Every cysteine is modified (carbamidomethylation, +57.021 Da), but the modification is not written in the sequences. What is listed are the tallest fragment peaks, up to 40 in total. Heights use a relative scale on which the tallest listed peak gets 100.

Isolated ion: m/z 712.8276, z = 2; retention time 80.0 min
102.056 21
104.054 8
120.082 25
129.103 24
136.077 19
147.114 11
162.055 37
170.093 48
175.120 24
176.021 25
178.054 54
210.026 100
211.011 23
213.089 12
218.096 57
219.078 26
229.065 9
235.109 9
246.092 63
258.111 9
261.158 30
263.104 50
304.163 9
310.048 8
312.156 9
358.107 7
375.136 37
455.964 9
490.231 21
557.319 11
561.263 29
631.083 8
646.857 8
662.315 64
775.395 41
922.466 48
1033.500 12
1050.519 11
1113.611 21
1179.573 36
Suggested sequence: NMEQFLTANDNK, 99%
Modifications: none
Formula: C59H93N17O22S
Precursor error: +0.3 ppm
Share of listed intensity explained: 52%
Cleavages seen: 9 of 11
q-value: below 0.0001
Stretches of unproven order: N1-M2, N9-D10
Peak annotations: y6 (662.315), b2 (246.092), a2 (218.096), y8 (922.466), y7 (775.395), b3 (375.136), y10 (1179.573), y2 (261.158), y5 (561.263), imm. F (120.082), y1-H2O (129.103), y4 (490.231), imm. E (102.056), y9-NH3 (1033.500), y9 (1050.519), y1 (147.114), EQ internal (258.111), b2-NH3 (229.065), imm. M (104.054), b3-NH3 (358.107)

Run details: Digested with trypsin. Which instrument? Q Exactive.